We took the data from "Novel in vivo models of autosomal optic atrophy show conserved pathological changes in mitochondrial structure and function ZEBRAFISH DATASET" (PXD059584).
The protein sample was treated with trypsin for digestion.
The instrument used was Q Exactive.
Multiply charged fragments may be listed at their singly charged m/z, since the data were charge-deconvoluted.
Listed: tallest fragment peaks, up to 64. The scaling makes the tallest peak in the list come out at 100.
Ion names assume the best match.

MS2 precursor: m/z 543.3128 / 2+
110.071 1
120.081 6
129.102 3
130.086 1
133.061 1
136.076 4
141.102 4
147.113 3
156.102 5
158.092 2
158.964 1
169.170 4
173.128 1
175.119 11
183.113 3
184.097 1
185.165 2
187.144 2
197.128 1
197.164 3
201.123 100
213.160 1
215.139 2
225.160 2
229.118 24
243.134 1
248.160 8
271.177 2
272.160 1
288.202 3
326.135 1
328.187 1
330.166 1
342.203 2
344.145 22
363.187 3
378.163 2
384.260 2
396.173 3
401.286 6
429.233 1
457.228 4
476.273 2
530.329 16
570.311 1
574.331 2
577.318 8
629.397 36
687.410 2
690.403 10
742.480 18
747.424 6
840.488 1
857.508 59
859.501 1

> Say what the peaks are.
175.119 -> y1 +R, 288.202 -> y2 +L, 401.286 -> y3 +L, 530.329 -> y4 +E, 629.397 -> y5 +V, 742.480 -> y6 +I, 857.508 -> y7 +D, 229.118 -> b2 +DI, 344.145 -> b3 +D, 457.228 -> b4 +I, 158.092 -> y1-NH3, 271.177 -> y2-NH3, 384.260 -> y3-NH3, 840.488 -> y7-NH3, 326.135 -> b3-H2O, 201.123 -> a2, 429.233 -> a4, 185.165 -> int IV-CO, 213.160 -> int IV, 215.139 -> int EL-CO, 243.134 -> int EL, 328.187 -> int DIV, 342.203 -> int IDI

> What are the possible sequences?
DIDIVELLR, probability 99%

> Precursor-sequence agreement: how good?
With a calculated m/z of 543.3137, the error comes to -1.6 ppm.

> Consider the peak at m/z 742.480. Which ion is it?
Assignment for m/z 742.480: y6, i.e. the last 6 residues (IVELLR), charge 1+.